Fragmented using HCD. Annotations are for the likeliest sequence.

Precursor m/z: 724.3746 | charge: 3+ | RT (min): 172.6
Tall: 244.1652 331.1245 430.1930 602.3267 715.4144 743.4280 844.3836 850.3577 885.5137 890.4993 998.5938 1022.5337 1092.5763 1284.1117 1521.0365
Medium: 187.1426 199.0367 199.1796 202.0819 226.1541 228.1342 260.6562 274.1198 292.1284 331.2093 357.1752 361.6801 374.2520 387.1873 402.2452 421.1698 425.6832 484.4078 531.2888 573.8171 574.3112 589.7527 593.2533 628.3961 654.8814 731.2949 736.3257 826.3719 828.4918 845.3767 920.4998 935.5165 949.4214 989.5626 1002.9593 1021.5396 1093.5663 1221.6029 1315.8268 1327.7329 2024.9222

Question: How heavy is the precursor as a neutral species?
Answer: M = (m/z − 1.00728) × 3 = 2170.102 Da.

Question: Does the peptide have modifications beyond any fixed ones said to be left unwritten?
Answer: Nope.

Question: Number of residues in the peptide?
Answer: 21 residues in total.

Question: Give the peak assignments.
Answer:
- y9+, 885.5137
- y6+, 602.3267
- y7+, 715.4144
- b8+, 844.3836
- y10+, 998.5938
- b7+, 731.2949
- b8-H2O+, 826.3719
- y5+, 531.2888
- y13+, 1327.7329
- y8+, 828.4918
- y3+, 331.2093
- y4+, 402.2452
- EAGV internal, 357.1752
- AGV internal, 228.1342

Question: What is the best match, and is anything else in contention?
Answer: QTSDPAMLPTMIGLLAEAGVR - near certain, 99%

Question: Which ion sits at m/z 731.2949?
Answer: At m/z 731.2949 the ion is b7+, which denotes the first 7 residues (QTSDPAM), charge 1+.

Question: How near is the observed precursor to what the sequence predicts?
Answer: Calculation gives m/z 724.3781, hence an error of -4.9 ppm.